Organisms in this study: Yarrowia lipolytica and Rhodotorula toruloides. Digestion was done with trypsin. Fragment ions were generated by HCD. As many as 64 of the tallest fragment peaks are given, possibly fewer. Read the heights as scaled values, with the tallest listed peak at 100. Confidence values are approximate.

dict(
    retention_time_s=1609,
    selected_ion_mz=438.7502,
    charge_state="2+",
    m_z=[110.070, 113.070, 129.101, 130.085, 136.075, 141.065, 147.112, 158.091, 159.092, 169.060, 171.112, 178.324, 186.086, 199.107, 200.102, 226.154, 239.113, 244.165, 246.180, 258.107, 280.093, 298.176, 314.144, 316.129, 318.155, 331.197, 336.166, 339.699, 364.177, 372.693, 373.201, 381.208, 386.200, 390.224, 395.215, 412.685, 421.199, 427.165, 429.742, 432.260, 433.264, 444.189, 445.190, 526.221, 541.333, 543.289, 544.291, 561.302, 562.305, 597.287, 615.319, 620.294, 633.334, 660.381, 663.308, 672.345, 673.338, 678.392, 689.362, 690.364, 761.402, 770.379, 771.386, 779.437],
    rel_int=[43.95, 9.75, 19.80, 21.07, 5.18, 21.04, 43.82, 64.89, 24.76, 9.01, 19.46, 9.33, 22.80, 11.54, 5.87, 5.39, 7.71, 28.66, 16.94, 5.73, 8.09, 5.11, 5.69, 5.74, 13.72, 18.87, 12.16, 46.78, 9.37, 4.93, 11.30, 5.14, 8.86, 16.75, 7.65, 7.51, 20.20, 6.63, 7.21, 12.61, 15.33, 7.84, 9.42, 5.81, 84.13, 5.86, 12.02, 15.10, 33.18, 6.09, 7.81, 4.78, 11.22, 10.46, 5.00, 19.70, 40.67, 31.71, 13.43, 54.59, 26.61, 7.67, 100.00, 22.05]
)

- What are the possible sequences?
  PTHPLSPK, 99%

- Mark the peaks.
  110.070 (Imm-H), 129.101 (y1-18), 130.085 (y1-17), 147.112 (y1), 171.112 (a2), 199.107 (b2), 226.154 (y2-18), 244.165 (y2), 298.176 (int. PLS), 318.155 (b3-18), 331.197 (y3), 336.166 (b3), 339.699 (y6^2), 390.224 (y7^2), 429.742 (parent-18^2), 541.333 (y5), 615.319 (b6-18), 633.334 (b6), 660.381 (y6-18), 678.392 (y6), 779.437 (y7)

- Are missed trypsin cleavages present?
  Missed sites: 0.

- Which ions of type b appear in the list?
  b2, b3 and b6.

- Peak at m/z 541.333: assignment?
  The peak at m/z 541.333 is assigned to y5, which represents the last 5 residues (PLSPK), charge 1+.

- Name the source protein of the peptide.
  RHTO0S07e05446g1_1 (RHTO0S_07e05446g, A0A061B097, Rhodotorula toruloides), residues 241 to 248 (other genes whose proteins hold it: 1).